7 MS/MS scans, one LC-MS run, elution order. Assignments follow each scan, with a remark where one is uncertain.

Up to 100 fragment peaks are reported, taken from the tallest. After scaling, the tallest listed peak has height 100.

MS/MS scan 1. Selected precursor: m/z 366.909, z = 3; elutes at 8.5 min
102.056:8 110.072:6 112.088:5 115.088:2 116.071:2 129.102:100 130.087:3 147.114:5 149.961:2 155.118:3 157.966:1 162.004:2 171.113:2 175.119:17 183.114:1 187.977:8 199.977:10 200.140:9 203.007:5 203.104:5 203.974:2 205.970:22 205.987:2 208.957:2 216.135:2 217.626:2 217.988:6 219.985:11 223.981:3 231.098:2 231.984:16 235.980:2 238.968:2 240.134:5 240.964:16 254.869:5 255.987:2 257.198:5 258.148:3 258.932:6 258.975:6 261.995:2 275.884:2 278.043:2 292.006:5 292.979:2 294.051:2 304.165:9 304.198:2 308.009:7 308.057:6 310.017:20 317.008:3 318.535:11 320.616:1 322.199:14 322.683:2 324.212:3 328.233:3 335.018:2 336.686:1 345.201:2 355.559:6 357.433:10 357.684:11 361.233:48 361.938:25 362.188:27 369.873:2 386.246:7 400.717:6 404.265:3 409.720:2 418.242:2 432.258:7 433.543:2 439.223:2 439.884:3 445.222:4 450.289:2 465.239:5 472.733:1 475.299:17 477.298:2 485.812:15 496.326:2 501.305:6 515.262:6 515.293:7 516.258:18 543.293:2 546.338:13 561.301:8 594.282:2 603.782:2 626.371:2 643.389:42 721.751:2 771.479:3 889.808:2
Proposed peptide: KAKKPAATRK
Certainty: 99%
Protein match: Histone H1.1 (H1-1, Q02539); Taxon: Homo sapiens; Order taken from the database: T8-R9
Annotation: {"112.088": "imm. R-NH3", "129.102": "y1-H2O", "130.087": "y1-NH3", "147.114": "y1", "183.114": "b2-NH3", "200.140": "b2", "240.134": "internal PAA", "304.198": "b6-NH3++", "322.199": "y6++", "324.212": "y9+++", "328.233": "b3", "361.233": "p-NH3+++", "386.246": "y7++", "404.265": "y3", "450.289": "y8++", "475.299": "y4", "477.298": "y9-NH3++", "485.812": "y9++", "546.338": "y5", "626.371": "y6-NH3", "643.389": "y6", "771.479": "y7"}

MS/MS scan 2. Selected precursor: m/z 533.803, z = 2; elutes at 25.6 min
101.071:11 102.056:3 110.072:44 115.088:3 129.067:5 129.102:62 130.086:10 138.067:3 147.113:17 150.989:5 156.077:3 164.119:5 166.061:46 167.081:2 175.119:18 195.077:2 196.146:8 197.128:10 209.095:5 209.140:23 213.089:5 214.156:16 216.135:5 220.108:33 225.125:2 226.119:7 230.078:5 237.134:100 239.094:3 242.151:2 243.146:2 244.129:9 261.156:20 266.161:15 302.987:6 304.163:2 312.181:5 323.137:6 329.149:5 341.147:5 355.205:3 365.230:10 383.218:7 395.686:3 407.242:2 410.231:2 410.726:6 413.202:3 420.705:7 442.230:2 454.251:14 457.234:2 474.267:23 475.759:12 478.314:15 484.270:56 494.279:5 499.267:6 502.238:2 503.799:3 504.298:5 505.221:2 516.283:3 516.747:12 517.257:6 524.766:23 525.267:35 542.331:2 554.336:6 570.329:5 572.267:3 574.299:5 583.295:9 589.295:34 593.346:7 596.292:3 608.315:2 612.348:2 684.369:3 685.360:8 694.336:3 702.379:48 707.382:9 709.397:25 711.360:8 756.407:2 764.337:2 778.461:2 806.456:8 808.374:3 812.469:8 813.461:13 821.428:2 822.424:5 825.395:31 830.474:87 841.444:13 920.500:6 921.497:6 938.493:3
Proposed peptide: VHKIN(deam)NVNK
Certainty: 99%
Protein match: Alpha-actinin-4 (ACTN4, O43707); Taxon: Homo sapiens; Order taken from the database: none
Annotation: {"110.072": "imm. H", "129.102": "y1-H2O", "130.086": "y1-NH3", "147.113": "y1", "209.140": "a2", "230.078": "internal N(deam)N", "237.134": "b2", "243.146": "y2-H2O", "244.129": "y2-NH3", "261.156": "y2", "266.161": "internal HK", "329.149": "internal N(deam)NV", "365.230": "b3", "442.230": "internal IN(deam)NV", "474.267": "y4", "475.759": "y8-NH3++", "478.314": "b4", "484.270": "y8++", "572.267": "y5-NH3", "589.295": "y5", "593.346": "b5", "702.379": "y6", "707.382": "b6", "778.461": "a7", "806.456": "b7", "830.474": "y7", "920.500": "b8", "921.497": "b8 iso1"}

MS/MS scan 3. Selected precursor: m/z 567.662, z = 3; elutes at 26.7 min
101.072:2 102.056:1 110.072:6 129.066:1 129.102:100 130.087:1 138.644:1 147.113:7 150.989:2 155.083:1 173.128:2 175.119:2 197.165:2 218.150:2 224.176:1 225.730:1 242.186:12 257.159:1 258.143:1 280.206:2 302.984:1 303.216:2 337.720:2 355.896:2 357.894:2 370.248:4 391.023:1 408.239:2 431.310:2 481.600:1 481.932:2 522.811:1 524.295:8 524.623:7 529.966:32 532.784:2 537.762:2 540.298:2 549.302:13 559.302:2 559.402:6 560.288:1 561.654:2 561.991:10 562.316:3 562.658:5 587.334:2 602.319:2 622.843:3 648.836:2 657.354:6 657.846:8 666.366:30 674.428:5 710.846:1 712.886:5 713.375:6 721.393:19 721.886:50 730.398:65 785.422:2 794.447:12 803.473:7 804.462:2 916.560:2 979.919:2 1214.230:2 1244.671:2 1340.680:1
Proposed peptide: IKQSAEQLEDKKRK
Certainty: 99%
Protein match: Phosphoacetylglucosamine mutase (PGM3, O95394); Taxon: Homo sapiens; Order taken from the database: none
Annotation: {"101.072": "imm. Q", "102.056": "imm. E", "129.102": "y1-H2O", "130.087": "y1-NH3", "147.113": "y1", "224.176": "b2-H2O", "242.186": "b2", "280.206": "y4++", "303.216": "y2", "337.720": "y5++", "370.248": "b3", "431.310": "y3", "522.811": "y8++", "529.966": "y13+++", "559.402": "y4", "561.654": "p-H2O+++", "561.991": "p-NH3+++", "587.334": "y9++", "622.843": "y10++", "657.354": "b6", "657.846": "y11-NH3++", "666.366": "y11++", "674.428": "y5", "721.393": "y12-H2O++", "721.886": "y12-NH3++", "730.398": "y12++", "785.422": "b7", "794.447": "y13++", "803.473": "y6", "916.560": "y7"}

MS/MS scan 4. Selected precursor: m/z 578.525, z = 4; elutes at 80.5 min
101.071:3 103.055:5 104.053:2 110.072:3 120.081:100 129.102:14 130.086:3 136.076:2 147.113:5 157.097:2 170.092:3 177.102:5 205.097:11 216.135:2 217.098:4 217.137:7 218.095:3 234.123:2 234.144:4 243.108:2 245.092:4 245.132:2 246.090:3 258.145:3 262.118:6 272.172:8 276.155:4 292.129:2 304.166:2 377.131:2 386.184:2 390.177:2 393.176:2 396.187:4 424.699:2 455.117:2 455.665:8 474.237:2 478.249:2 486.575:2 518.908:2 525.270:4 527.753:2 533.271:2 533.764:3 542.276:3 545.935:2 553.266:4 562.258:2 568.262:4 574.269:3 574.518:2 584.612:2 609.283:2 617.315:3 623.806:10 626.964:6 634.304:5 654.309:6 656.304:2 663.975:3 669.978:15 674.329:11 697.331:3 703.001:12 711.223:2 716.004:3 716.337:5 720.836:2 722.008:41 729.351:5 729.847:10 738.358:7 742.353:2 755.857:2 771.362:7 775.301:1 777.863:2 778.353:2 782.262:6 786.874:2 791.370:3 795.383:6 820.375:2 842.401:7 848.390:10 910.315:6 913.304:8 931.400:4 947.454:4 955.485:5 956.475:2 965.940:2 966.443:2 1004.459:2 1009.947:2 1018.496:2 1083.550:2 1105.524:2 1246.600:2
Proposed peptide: FGVEQDRMDKSAVGHEYQSK
Certainty: 99%
Protein match: Src substrate cortactin (CTTN, Q14247); Taxon: Homo sapiens; Order taken from the database: Q5-D6, R7-D9, Y17-Q18
Annotation: {"101.071": "imm. Q", "104.053": "imm. M", "110.072": "imm. H", "120.081": "imm. F", "129.102": "y1-H2O", "130.086": "y1-NH3", "136.076": "imm. Y", "147.113": "y1", "157.097": "internal GV", "177.102": "a2", "205.097": "b2", "216.135": "y2-H2O", "234.144": "y2", "258.145": "internal SAV", "292.129": "internal YQ", "304.166": "b3", "396.187": "y6++", "424.699": "y7++", "474.237": "y8++", "525.270": "y4", "545.935": "y14+++", "553.266": "y10++", "574.269": "p-NH3++++", "574.518": "p-NH3++++ iso1", "617.315": "y11++", "626.964": "y16+++", "654.309": "y5", "669.978": "y17+++", "703.001": "y18+++", "722.008": "y19+++", "791.370": "y6", "848.390": "y7", "947.454": "y8", "966.443": "b17-H2O++", "1004.459": "y17++", "1018.496": "y9", "1105.524": "y10"}

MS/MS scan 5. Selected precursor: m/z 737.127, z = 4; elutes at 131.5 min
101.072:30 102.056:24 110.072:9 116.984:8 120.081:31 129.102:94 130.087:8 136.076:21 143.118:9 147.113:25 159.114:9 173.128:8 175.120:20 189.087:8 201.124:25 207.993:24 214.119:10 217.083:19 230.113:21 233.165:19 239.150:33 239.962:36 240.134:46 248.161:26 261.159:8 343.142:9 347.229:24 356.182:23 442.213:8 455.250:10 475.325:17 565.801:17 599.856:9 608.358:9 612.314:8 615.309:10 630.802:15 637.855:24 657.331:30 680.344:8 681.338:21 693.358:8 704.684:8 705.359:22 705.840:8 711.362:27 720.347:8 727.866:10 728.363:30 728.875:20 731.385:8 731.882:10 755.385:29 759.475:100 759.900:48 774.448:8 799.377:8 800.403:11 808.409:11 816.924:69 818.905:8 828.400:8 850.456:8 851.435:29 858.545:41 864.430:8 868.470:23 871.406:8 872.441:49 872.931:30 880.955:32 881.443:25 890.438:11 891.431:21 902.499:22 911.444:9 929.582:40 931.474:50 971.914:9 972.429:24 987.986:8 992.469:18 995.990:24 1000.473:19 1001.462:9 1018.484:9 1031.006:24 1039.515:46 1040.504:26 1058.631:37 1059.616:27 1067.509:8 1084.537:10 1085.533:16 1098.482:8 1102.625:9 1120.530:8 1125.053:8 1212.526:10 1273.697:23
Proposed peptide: QKPMNVGLSETQNGGMSQEAVGNIKVTK
Certainty: 99%
Protein match: ATP-dependent RNA helicase DDX18 (DDX18, Q9NVP1); Taxon: Homo sapiens; Order taken from the database: Q1-G7, G15-M16, S17-Q18, G22-I24
Annotation: {"101.072": "a1", "102.056": "imm. E", "129.102": "y1-H2O", "130.087": "y1-NH3", "147.113": "y1", "159.114": "y4+++", "173.128": "internal LS-CO", "189.087": "internal SE-CO", "201.124": "internal LS", "214.119": "internal NV", "217.083": "internal SE", "230.113": "internal TQ", "239.150": "b2-H2O", "240.134": "b2-NH3", "248.161": "y2", "343.142": "internal PMN", "347.229": "y3", "442.213": "internal PMNV", "475.325": "y4", "657.331": "b12++", "680.344": "b6-H2O", "681.338": "b6-NH3", "705.359": "b13-H2O++", "705.840": "b13-NH3++", "731.385": "y14++", "731.882": "y14++ iso1", "755.385": "b7", "759.475": "y7", "759.900": "y15++", "808.409": "y16-NH3++", "816.924": "y16++", "850.456": "b8-H2O", "851.435": "b8-NH3", "858.545": "y8", "868.470": "b8", "871.406": "b17-H2O++", "872.441": "y17-NH3++", "880.955": "y17++", "929.582": "y9", "931.474": "y18++", "995.990": "y19++", "1031.006": "y20-NH3++", "1039.515": "y20++", "1058.631": "y10", "1067.509": "b10-NH3", "1084.537": "b10", "1273.697": "y12"}

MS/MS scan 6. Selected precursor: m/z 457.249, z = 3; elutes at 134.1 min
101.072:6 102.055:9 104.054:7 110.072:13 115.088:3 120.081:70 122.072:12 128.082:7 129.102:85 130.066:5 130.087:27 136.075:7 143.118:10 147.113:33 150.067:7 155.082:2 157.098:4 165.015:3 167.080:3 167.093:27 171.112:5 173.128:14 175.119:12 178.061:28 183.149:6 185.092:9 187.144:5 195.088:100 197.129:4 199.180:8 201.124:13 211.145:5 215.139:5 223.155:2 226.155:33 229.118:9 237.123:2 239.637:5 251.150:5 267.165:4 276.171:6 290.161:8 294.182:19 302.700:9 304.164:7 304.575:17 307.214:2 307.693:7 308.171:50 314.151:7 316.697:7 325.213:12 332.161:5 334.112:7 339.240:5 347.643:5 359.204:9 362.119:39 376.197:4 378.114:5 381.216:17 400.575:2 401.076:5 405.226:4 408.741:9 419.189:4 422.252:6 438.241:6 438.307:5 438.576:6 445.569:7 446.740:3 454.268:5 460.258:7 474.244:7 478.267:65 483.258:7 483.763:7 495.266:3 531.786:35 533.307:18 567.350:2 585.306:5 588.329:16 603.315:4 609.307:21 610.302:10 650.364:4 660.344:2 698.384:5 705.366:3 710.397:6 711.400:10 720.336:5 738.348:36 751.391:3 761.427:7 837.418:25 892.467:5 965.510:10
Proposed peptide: GHLPKVEMPSFK
Certainty: 99%
Protein match: Protein AHNAK2 (AHNAK2, Q8IVF2); Taxon: Homo sapiens; Order taken from the database: none
Annotation: {"102.055": "imm. E", "104.054": "imm. M", "110.072": "imm. H", "120.081": "imm. F", "129.102": "y1-H2O", "130.087": "y1-NH3", "147.113": "y1", "157.098": "internal PS-CO", "167.080": "internal PS-H2O", "167.093": "a2", "183.149": "internal LP-CO", "185.092": "internal PS", "195.088": "b2", "201.124": "internal VE-CO", "211.145": "internal LP", "223.155": "internal HL-CO", "226.155": "internal PK", "229.118": "internal VE", "239.637": "y4++", "251.150": "internal HL", "267.165": "b5++", "276.171": "y2-H2O", "290.161": "b3-H2O", "294.182": "y2", "307.693": "b6-H2O++", "308.171": "b3", "314.151": "internal PSF-H2O", "316.697": "b6++", "332.161": "internal PSF", "339.240": "internal LPK", "381.216": "y3", "405.226": "b4", "438.241": "y11+++", "438.307": "internal LPKV", "438.576": "y11+++ iso1", "446.740": "b8++", "454.268": "internal PKVE", "460.258": "y4-H2O", "478.267": "y4", "483.258": "y8++", "483.763": "y8++ iso1", "495.266": "b9++", "531.786": "y9++", "585.306": "internal PKVEM", "588.329": "y10++", "603.315": "b11-H2O++", "609.307": "y5", "720.336": "y6-H2O", "738.348": "y6", "761.427": "b7", "837.418": "y7", "892.467": "b8", "965.510": "y8"}

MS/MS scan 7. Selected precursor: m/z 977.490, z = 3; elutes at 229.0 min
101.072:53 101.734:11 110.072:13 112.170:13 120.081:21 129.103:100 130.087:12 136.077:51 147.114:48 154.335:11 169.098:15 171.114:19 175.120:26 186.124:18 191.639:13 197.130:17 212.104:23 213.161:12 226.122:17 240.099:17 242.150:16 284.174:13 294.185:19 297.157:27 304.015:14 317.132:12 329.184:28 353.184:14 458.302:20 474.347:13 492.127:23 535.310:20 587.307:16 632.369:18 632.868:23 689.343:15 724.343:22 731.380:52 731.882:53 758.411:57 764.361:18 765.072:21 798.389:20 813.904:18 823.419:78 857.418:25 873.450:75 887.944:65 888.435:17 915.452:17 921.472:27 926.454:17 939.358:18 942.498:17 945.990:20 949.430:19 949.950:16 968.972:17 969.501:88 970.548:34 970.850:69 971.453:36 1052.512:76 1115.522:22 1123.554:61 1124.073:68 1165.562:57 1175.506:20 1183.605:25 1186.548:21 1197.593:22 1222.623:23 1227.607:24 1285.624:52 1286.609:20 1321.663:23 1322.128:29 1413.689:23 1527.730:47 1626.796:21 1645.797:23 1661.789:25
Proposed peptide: MGQLGLGNQTDAVPSPAQIMYN(deam)GQPITK
Certainty: 80%
Other contenders: MGQLGLGNQTDAVPSPAQIMYNGQ(deam)PITK (10%)
Protein match: Protein RCC2 (RCC2, Q9P258); Taxon: Homo sapiens
Annotation under the best match: {"101.072": "imm. Q", "129.103": "y1-H2O", "130.087": "y1-NH3", "136.077": "imm. Y", "147.114": "y1", "297.157": "internal PAQ", "317.132": "b3", "353.184": "internal PSPA", "458.302": "y4", "731.380": "y13++", "731.882": "y13++ iso1", "758.411": "y7", "823.419": "y15++", "921.472": "y8", "1052.512": "y9", "1115.522": "b11", "1186.548": "b12", "1222.623": "y23++", "1285.624": "b13"}

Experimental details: Taxon: Homo sapiens. Precursors were fragmented using HCD.